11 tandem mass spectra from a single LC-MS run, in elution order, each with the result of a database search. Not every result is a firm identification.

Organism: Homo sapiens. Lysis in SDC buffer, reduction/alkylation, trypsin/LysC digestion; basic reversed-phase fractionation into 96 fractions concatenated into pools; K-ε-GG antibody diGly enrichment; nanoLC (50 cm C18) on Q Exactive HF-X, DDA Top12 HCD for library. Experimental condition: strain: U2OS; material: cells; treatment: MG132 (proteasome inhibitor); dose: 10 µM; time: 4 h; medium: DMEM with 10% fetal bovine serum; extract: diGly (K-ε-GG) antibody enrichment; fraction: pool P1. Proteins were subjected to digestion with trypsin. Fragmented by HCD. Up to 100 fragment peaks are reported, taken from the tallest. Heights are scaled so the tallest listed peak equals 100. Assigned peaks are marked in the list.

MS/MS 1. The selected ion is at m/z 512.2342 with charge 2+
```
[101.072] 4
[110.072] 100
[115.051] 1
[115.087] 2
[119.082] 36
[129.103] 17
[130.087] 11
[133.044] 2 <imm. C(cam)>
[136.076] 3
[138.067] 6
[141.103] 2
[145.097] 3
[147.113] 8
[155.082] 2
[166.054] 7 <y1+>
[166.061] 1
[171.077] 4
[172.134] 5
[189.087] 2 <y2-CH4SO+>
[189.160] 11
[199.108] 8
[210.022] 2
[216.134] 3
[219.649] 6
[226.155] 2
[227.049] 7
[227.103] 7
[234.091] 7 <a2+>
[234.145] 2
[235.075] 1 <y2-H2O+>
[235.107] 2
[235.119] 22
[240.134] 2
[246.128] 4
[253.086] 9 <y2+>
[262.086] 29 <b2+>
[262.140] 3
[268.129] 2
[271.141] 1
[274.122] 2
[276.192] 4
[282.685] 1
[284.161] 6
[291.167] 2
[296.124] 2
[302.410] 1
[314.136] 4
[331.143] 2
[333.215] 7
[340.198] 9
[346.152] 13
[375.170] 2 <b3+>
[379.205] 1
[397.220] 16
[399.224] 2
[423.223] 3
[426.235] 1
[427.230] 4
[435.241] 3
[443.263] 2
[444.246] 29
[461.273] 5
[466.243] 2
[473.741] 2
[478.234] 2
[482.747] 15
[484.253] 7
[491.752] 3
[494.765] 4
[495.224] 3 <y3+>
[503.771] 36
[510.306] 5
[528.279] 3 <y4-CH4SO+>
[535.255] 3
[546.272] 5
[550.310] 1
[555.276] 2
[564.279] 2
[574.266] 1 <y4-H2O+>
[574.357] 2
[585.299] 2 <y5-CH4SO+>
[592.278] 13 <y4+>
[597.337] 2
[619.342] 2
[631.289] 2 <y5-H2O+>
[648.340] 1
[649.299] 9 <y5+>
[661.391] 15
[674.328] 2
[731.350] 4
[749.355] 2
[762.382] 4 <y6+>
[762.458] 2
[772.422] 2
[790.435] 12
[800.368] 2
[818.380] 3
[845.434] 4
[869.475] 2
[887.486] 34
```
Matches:
* TC(cam)LGPK(gg)SM(ox) - 90%
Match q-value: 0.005
Species: Homo sapiens
Specificity: one end was not made by the enzyme
Order taken from the database: T1-C2

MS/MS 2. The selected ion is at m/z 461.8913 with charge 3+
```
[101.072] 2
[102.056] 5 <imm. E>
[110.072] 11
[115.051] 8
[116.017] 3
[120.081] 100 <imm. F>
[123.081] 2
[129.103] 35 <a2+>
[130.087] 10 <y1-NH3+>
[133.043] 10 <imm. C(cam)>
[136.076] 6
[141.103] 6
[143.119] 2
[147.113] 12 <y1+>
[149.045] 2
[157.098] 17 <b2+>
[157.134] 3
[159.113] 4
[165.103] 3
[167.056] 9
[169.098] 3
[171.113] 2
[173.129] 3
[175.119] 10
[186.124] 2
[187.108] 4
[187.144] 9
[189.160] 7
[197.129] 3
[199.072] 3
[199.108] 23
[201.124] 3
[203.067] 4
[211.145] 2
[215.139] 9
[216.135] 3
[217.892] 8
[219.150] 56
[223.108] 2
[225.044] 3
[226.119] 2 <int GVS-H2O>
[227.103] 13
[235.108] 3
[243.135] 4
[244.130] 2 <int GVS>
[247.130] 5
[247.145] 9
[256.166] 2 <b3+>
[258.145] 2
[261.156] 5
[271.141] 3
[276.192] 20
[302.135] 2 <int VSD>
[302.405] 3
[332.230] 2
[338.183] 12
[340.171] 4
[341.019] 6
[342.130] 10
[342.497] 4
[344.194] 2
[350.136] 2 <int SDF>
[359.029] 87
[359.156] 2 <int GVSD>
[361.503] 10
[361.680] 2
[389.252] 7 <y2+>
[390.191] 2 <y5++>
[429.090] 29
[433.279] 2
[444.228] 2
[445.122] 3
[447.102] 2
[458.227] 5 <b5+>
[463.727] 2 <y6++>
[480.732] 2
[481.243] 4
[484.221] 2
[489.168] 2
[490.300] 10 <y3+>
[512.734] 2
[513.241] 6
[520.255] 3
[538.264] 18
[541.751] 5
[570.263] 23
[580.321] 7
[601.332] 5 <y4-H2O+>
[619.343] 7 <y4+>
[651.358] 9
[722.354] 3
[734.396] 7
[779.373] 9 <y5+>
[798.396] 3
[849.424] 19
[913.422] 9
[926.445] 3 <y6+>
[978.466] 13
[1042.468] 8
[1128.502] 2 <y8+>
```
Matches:
* VGVSDFC(cam)ETK(gg)K - 98%
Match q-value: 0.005
Species: Homo sapiens
Specificity: one end was not made by the enzyme
Order taken from the database: V1-G2, S4-D5

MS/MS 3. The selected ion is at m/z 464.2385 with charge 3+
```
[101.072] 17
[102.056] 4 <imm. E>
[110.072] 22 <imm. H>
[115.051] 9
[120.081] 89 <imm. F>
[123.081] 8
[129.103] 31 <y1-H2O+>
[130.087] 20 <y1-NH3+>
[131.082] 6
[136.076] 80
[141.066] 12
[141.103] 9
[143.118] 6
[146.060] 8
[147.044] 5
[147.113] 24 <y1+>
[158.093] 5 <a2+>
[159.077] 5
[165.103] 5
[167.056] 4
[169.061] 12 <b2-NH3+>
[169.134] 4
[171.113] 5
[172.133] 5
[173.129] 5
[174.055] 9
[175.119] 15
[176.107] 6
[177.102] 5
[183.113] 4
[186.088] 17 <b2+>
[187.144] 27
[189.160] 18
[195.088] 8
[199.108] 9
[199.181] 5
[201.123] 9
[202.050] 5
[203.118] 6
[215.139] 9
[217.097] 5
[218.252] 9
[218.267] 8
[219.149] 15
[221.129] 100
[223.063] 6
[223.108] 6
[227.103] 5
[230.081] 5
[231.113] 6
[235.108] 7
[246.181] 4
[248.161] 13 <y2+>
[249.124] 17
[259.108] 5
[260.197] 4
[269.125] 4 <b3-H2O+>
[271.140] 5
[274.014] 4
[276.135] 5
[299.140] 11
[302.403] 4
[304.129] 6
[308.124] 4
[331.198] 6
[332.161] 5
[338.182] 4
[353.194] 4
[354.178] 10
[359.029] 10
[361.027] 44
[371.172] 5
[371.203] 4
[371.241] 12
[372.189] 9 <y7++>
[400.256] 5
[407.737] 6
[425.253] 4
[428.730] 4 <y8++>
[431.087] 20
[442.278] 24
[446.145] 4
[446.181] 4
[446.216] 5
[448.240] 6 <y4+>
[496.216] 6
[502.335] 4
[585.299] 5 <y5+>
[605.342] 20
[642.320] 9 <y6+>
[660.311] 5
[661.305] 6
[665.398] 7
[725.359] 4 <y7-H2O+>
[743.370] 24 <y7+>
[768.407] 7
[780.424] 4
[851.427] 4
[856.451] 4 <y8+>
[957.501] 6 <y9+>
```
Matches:
* ANTFTITGHAETK - 99%
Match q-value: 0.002
Species: Homo sapiens
Specificity: one end was not made by the enzyme
Order taken from the database: A1-N2, T3-F4, A10-E11

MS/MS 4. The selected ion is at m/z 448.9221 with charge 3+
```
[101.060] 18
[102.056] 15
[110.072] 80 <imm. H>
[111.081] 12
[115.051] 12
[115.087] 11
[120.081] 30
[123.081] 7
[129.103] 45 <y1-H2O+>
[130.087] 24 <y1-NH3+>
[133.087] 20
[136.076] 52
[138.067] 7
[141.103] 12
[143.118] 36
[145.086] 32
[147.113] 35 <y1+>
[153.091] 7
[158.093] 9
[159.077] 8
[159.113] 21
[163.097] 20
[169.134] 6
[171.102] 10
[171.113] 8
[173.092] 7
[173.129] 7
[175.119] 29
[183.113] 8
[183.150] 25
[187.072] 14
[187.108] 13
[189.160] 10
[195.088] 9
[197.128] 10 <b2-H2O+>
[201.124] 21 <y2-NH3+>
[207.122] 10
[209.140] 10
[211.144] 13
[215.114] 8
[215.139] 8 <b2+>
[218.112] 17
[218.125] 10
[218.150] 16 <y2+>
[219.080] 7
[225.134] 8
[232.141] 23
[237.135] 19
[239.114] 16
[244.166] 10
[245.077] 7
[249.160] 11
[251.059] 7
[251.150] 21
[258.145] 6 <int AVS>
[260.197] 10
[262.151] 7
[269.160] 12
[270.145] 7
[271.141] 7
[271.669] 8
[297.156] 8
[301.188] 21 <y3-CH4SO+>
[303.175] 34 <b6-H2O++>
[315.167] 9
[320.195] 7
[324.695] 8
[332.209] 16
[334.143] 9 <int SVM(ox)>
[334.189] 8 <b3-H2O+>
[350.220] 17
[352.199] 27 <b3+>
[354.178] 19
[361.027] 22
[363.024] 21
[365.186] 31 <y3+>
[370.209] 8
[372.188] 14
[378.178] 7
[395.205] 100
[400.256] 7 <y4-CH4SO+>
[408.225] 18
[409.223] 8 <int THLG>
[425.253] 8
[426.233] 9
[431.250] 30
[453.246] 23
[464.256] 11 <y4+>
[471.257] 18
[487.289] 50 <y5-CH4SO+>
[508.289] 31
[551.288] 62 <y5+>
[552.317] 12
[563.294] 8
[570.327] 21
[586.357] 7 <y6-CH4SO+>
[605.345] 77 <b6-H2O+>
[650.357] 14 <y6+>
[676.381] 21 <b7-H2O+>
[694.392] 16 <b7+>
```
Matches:
* LTHLGTAVSVM(ox)AK via the M+1 peak - 90%
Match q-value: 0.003
Species: Homo sapiens
Order taken from the database: L1-T2, L4-A7

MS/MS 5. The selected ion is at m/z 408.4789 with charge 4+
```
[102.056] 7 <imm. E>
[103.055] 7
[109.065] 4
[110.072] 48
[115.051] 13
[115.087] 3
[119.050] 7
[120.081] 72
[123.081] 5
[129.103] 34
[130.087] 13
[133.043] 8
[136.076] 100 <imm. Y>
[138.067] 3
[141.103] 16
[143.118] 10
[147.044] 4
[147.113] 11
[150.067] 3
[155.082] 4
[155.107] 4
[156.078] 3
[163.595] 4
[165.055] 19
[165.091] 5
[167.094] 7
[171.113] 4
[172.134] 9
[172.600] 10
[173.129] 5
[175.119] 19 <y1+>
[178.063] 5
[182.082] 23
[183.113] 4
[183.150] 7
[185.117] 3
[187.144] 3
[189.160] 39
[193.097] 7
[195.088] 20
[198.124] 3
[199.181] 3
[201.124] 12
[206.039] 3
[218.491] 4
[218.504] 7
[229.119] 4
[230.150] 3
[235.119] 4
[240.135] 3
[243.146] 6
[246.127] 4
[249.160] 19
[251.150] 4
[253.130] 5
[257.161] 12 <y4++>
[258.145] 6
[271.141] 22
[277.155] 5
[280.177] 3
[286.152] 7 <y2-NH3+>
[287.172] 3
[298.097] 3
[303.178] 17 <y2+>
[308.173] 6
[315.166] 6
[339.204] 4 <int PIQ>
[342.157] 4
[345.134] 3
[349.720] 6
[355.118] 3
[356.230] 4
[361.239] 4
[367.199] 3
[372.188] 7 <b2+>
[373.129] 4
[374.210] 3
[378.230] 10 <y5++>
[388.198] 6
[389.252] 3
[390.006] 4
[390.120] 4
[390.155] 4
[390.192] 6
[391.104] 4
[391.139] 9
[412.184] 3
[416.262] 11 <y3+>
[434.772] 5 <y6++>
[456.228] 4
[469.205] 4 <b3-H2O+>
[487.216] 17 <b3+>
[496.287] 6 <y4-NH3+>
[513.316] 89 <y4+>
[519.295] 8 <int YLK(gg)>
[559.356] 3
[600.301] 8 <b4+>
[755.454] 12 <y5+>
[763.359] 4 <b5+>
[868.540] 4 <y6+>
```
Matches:
* K(gg)EDLYLK(gg)PIQR - 85%
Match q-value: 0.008
Species: Homo sapiens
Order taken from the database: K1-E2

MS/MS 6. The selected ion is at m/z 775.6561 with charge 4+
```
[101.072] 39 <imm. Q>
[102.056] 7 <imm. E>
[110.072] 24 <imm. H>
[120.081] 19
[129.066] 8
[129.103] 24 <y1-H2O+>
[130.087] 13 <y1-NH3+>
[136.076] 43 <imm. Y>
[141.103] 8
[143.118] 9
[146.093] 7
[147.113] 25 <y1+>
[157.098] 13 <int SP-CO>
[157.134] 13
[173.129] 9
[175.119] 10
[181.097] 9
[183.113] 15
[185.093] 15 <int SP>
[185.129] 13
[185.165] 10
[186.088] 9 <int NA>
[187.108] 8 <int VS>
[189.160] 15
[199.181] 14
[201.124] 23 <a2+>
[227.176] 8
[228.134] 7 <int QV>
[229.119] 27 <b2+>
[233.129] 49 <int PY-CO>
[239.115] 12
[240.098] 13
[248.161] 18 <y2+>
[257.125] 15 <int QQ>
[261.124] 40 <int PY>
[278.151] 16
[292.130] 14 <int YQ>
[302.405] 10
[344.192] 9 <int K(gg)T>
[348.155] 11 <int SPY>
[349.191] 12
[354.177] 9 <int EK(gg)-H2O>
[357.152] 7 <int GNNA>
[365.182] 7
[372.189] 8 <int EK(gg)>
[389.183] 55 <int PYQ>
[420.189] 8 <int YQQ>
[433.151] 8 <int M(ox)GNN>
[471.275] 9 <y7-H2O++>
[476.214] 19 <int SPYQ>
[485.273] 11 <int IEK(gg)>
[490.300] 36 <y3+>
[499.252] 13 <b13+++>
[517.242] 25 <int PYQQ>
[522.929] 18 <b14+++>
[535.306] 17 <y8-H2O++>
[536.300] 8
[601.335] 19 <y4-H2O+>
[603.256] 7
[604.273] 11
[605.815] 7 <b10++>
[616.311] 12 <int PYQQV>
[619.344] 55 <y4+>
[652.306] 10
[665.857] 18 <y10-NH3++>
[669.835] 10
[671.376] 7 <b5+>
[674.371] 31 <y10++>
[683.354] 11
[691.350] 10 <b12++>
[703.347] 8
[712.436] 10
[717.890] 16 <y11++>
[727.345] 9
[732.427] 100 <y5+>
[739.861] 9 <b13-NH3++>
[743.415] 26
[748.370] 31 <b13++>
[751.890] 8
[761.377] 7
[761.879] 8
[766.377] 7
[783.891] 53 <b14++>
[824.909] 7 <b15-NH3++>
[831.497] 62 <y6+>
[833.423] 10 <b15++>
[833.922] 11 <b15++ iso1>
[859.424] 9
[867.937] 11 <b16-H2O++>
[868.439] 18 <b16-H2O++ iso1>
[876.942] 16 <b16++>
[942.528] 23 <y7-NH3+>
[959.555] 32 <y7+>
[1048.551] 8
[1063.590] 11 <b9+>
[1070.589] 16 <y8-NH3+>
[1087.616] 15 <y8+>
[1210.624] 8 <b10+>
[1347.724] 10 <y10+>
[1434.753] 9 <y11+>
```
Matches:
* IDSK(gg)LGHVVM(ox)GNNAVSPYQQVIEK(gg)TK - 60%

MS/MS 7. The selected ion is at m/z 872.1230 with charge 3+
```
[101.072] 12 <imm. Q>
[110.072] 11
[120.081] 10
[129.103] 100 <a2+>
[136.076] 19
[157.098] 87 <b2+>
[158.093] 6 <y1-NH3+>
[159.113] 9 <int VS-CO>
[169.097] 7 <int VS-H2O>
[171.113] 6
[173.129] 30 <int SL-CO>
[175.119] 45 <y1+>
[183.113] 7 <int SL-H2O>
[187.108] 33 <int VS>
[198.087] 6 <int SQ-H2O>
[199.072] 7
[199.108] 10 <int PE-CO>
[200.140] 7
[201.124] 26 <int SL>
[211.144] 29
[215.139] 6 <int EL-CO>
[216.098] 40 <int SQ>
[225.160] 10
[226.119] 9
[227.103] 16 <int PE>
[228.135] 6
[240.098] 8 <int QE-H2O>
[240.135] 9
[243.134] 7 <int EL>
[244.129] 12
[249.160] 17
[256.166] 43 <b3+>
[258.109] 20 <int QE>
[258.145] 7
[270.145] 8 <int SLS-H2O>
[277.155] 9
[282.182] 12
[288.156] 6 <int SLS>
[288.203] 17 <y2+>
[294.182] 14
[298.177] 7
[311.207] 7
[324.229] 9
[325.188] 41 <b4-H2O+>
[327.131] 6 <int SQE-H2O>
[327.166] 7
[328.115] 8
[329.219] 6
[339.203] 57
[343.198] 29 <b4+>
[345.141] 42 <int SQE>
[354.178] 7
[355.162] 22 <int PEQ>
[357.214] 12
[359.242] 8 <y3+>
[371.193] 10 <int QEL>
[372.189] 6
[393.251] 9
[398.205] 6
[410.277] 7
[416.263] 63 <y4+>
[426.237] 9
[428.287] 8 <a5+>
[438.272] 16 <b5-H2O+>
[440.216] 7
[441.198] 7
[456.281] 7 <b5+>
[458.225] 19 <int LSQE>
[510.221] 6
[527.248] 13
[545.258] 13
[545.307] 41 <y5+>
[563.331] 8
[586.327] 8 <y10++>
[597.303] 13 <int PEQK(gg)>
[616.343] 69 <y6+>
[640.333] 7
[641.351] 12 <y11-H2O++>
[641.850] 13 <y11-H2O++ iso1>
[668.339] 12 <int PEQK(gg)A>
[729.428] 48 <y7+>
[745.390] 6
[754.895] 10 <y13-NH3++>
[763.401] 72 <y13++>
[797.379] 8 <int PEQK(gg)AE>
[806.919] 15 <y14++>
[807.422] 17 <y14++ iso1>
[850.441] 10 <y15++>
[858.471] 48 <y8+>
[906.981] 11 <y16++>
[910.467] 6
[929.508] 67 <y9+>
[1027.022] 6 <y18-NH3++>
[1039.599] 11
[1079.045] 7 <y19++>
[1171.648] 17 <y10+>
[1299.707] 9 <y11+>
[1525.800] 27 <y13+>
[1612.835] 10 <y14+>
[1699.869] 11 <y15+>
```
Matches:
* GVVSLSQELSSPEQK(gg)AELAEGALR via the M+2 peak - 95%
Species: Homo sapiens
Order taken from the database: G1-V2, S6-E8, P12-E13

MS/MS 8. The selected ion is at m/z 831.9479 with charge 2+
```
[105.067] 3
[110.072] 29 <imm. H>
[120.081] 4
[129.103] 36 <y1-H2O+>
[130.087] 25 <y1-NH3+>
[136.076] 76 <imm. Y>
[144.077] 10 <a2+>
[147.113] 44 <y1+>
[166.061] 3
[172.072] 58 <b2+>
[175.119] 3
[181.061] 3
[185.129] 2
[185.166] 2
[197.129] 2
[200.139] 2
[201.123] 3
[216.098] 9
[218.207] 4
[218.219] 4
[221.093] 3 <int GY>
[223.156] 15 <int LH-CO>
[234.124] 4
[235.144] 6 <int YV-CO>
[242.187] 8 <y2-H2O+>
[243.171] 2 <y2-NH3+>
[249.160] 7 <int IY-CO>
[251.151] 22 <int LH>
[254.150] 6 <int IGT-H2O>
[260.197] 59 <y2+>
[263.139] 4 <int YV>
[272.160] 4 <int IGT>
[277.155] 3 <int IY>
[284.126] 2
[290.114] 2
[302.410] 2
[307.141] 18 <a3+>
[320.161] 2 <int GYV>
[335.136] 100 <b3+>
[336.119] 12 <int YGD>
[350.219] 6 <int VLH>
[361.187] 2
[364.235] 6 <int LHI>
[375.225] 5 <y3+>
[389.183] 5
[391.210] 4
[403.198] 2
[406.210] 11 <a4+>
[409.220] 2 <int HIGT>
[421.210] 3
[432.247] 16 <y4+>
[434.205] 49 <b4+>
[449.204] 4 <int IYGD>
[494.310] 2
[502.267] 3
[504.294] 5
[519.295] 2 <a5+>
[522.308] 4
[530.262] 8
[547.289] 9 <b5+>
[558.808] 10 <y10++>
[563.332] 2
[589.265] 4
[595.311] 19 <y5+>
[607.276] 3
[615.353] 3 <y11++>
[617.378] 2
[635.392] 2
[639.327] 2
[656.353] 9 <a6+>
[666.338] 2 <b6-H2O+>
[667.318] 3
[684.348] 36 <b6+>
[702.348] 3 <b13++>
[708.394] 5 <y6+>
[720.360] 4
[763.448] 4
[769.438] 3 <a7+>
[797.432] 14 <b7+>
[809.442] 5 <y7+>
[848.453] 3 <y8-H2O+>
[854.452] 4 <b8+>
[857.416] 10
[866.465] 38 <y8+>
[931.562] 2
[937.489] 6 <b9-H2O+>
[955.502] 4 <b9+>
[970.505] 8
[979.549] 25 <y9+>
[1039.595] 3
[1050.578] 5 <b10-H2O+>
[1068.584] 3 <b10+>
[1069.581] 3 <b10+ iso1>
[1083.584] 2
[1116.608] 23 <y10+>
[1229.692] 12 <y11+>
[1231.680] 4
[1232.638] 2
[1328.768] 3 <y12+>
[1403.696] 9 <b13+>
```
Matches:
* (cam)-GGYVLHIGTIYGDLK - 75%

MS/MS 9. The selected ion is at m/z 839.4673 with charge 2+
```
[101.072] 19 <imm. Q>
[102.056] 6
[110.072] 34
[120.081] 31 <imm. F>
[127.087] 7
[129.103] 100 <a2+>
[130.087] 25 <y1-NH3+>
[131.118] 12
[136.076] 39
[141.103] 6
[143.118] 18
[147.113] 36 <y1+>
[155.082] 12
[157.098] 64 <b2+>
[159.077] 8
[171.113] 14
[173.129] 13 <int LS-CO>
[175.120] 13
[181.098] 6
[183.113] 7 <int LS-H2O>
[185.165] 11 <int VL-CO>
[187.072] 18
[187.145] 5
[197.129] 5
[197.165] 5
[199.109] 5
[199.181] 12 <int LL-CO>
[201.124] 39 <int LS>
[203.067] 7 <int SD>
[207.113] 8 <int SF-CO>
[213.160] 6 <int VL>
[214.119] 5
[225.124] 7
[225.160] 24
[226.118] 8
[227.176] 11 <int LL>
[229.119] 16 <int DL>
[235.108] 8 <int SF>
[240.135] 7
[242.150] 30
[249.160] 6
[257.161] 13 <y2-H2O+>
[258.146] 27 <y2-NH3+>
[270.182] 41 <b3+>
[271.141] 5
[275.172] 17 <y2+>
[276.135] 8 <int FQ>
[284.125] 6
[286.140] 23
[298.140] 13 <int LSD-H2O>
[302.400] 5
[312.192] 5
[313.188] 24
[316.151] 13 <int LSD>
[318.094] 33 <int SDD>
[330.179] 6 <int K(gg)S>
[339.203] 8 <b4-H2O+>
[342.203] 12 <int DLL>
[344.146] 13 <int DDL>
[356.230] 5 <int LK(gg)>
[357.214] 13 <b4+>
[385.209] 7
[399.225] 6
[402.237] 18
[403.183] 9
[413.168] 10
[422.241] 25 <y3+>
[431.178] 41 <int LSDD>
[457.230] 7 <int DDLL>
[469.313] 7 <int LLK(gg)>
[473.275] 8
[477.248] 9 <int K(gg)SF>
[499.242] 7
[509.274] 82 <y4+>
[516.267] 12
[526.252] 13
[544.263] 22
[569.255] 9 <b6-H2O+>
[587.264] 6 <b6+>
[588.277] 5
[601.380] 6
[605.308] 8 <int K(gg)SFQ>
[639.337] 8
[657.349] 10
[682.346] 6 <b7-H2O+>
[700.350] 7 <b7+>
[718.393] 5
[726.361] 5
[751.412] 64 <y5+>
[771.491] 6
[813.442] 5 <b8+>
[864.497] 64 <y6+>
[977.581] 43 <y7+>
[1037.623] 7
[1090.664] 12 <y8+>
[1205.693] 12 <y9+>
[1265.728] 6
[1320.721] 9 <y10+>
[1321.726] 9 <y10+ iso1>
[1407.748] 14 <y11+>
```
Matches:
* GVLSDDLLLK(gg)SFQK via the M+1 peak - 99%
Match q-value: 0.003
Species: Homo sapiens
Order taken from the database: G1-V2

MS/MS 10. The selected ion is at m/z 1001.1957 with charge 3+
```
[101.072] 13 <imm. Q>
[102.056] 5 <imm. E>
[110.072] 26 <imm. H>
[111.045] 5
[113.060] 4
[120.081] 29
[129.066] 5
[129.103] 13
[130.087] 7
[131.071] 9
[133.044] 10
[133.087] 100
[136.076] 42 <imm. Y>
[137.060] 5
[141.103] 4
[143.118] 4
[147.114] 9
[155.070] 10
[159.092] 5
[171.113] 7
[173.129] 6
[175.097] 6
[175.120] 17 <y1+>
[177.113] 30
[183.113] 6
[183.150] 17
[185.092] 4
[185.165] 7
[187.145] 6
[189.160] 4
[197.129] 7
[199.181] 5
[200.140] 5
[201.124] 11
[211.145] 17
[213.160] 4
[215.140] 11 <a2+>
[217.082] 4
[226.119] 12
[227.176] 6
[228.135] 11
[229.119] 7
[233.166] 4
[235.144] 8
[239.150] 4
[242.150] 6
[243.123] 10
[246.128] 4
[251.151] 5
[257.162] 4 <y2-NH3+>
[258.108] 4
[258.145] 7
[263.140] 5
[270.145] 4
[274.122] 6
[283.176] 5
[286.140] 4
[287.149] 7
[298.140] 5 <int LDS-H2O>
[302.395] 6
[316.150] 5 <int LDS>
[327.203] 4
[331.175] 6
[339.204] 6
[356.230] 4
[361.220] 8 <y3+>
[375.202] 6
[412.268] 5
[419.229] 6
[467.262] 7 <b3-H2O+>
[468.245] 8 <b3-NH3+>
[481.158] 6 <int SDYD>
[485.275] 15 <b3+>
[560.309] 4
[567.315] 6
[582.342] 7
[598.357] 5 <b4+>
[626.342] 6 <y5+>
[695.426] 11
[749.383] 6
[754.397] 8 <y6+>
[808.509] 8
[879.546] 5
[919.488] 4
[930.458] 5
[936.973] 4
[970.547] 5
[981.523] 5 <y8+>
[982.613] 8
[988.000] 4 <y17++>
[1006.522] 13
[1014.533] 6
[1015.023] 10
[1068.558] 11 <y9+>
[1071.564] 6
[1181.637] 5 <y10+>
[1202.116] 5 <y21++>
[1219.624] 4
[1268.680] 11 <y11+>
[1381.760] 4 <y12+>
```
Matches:
* LEK(gg)LDSLLSDYDILSLSNIQQHSVR via the M+1 peak - 98%
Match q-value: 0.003
Species: Homo sapiens
Order taken from the database: L1-K3, D5-L8, S9-I13, N18-I19, Q21-H22, S23-V24

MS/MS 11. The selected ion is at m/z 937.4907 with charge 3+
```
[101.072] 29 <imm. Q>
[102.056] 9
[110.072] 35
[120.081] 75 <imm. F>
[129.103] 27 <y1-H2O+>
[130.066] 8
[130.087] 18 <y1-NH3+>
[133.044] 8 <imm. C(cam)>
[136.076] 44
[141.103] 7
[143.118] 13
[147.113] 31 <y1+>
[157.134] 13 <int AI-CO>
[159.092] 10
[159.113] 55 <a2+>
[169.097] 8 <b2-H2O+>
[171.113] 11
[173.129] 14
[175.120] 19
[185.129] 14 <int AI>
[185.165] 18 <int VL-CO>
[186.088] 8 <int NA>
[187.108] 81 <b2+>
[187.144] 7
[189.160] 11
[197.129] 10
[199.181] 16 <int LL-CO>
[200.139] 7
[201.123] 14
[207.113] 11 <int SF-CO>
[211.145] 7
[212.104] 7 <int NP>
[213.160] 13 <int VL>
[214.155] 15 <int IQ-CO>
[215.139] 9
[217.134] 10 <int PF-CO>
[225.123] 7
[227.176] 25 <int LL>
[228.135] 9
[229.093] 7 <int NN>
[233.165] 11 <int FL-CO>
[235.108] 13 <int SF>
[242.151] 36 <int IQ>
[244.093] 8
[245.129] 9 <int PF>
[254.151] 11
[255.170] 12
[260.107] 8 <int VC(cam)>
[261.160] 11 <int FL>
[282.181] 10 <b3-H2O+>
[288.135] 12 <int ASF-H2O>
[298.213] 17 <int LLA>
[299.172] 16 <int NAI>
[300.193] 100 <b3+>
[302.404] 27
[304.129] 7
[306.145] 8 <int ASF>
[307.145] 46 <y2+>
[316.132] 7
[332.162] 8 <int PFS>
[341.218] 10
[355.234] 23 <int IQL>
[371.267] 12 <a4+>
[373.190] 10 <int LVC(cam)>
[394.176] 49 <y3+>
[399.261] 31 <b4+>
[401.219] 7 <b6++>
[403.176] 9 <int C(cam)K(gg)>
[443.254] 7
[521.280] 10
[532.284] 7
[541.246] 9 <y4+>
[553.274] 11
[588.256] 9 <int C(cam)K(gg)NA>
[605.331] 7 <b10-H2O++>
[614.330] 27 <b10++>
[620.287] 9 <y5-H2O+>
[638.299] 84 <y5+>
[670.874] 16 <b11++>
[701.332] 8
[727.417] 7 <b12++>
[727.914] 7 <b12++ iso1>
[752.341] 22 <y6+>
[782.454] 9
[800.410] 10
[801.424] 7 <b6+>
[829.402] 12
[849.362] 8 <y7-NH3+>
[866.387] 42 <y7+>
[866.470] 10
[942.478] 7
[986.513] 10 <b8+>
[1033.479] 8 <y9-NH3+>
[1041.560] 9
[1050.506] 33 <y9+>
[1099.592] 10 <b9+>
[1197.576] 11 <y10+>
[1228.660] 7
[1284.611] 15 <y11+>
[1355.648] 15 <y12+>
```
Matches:
* SVLVC(cam)K(gg)NAIQLLASFLANNPFSC(cam)K via the M+2 peak - 99%
Species: Homo sapiens
Order taken from the database: S1-V2, C5-K6, N7-A8, L16-A17